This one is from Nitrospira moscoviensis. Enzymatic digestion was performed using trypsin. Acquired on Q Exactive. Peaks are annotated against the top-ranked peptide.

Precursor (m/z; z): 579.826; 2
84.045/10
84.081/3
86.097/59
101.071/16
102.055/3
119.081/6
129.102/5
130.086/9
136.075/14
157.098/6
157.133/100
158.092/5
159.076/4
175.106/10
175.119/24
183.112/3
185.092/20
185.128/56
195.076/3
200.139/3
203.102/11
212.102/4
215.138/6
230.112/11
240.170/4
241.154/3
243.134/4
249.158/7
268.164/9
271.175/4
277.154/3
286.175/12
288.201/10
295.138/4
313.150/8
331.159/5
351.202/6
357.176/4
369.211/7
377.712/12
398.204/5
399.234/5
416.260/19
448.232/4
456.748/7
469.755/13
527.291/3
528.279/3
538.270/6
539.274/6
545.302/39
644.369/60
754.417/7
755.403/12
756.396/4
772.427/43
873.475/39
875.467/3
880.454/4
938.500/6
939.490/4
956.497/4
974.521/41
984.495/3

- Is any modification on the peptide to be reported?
  No, there is none to report.

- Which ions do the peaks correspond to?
  84.05 is imm(E-H2O), 86.10 is imm(L/I), 101.07 is imm(Q), 102.06 is imm(E), 157.13 is a2, 158.09 is y1-NH3, 175.11 is TT-CO internal, 175.12 is y1, 185.09 is TT-H2O internal, 185.13 is b2, 203.10 is TT internal, 212.10 is TQ-H2O internal, 215.14 is LT internal, 230.11 is TQ internal, 268.16 is b3-H2O, 271.18 is y2-NH3, 286.18 is b3, 288.20 is y2, 313.15 is TTQ-H2O internal, 331.16 is TTQ internal, 357.18 is QVE internal, 369.21 is b4-H2O, 377.71 is y6-H2O²⁺, 399.23 is y3-NH3, 416.26 is y3, 527.29 is y4-H2O, 528.28 is y4-NH3, 545.30 is y4, 644.37 is y5, 754.42 is y6-H2O, 755.40 is y6-NH3, 772.43 is y6, 873.48 is y7, 974.52 is y8

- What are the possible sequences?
  ALTTQVEQLR [very strong, 99%]

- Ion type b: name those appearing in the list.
  b2 and b3.

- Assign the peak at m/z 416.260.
  Ion y3 is the peak at m/z 416.260: the last 3 residues (QLR), charge 1+.